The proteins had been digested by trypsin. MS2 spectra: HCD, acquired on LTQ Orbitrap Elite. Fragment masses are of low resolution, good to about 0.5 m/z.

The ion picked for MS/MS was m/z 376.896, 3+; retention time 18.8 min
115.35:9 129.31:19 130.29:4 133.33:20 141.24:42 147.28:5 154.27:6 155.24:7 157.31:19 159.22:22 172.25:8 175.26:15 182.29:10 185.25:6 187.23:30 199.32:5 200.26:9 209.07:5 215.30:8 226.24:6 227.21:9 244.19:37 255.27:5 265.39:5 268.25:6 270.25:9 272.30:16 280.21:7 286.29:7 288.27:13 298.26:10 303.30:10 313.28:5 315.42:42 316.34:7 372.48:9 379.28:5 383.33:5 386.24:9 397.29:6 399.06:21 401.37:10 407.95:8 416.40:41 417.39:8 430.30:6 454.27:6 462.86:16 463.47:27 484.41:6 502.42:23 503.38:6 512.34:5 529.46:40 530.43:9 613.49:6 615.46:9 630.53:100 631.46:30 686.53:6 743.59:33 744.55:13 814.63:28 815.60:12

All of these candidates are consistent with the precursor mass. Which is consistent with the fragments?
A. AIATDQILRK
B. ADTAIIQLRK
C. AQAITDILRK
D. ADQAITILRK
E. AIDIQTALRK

D.

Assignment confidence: 0.99
Explained peaks: y5 = 630.53 | y3 = 416.40 | y4 = 529.46 | y6 = 743.59 | y5 iso1 = 631.46 | b2 = 187.23 | y7 = 814.63 | a2 = 159.22 | y7-H2O 2+ = 399.06 | y8-H2O 2+ = 462.86 | y7 3+ = 272.30 | y6 iso1 = 744.55 | y7 iso1 = 815.60 | b3-NH3 = 298.26 | y2 = 303.30 | y6 2+ = 372.48 | y4 iso1 = 530.43 | b4 = 386.24 | y3 iso1 = 417.39 | y7 2+ = 407.95 | y2-NH3 = 286.29 | y5-NH3 = 613.49 | y1 = 147.28 | y4 2+ = 265.39